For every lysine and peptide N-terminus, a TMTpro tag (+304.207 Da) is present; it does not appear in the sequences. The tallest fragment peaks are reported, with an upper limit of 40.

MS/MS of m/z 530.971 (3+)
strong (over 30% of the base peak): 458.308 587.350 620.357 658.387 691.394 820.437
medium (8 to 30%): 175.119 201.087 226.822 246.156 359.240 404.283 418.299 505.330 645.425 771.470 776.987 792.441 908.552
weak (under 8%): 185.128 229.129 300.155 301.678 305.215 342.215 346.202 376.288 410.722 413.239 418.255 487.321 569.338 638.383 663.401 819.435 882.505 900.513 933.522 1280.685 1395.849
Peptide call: VTDAEIAEVLAR (confidence 99%)
Calculated mass: 1589.8949 Da | Bonds covered: 11 of 11 | Measured neutral mass: 1589.891 Da | Order taken from the database: none
Matched peaks: 175.119 = y1 | 246.156 = y2 | 359.240 = y3 | 458.308 = y4 | 587.350 = y5 | 658.387 = y6 | 771.470 = y7 | 900.513 = y8 | 404.283 = b1 | 505.330 = b2 | 620.357 = b3 | 691.394 = b4 | 820.437 = b5 | 933.522 = b6 | 229.129 = y2-NH3 | 342.215 = y3-NH3 | 569.338 = y5-H2O | 882.505 = y8-H2O | 487.321 = b2-H2O | 376.288 = a1 | 663.401 = a4 | 792.441 = a5 | 185.128 = int. IA | 201.087 = int. AE | 300.155 = int. AEV | 413.239 = int. IAEV | 305.215 = tag ion

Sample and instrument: Protein digestion was performed with trypsin. MS used: Orbitrap Fusion Lumos.